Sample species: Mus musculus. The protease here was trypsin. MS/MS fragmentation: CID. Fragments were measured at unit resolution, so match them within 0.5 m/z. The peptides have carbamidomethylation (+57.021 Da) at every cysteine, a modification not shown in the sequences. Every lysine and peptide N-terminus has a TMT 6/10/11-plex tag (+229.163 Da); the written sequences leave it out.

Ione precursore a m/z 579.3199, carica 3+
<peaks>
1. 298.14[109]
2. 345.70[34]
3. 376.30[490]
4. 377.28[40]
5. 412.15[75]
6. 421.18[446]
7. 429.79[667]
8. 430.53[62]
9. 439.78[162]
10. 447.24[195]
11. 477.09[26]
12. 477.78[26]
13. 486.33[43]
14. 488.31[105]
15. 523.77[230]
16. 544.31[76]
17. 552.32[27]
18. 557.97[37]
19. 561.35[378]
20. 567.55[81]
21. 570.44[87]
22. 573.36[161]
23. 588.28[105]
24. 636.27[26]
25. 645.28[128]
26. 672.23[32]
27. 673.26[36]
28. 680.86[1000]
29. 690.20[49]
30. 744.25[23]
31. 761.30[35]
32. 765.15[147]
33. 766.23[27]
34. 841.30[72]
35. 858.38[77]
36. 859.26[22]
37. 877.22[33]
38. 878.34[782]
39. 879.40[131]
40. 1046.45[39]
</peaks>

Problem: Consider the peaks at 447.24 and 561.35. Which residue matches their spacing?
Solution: Observed 114.11, residue mass 114.04, matched to asparagine (N).

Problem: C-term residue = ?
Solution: Lysine, i.e. K.

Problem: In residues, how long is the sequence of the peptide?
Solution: 11 residues.

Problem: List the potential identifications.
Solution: CVFELPAENAK - confident, 99%

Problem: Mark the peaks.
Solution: 680.86 (b10++), 878.34 (b5), 429.79 (y6++), 376.30 (y1), 561.35 (y3), 523.77 (b7++), 447.24 (y2), 439.78 (b5++), 573.36 (p-H2O+++), 765.15 (b4), 879.40 (b5 isotope), 645.28 (b9++), 588.28 (b8++), 488.31 (b6++), 858.38 (y6), 544.31 (y3-NH3), 690.20 (y4), 486.33 (y7++), 377.28 (y1 isotope), 1046.45 (b7), 673.26 (y4-NH3), 761.30 (y5), 345.70 (y4++), 766.23 (b4 isotope), 636.27 (b3), 859.26 (y6 isotope)

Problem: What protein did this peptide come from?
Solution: Vesicle-associated membrane protein-associated protein B (Vapb, Q9QY76), residues 121 to 131.

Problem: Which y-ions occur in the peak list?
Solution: y1, y2, y3, y4, y5, y6 and y7.

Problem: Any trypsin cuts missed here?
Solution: None were missed.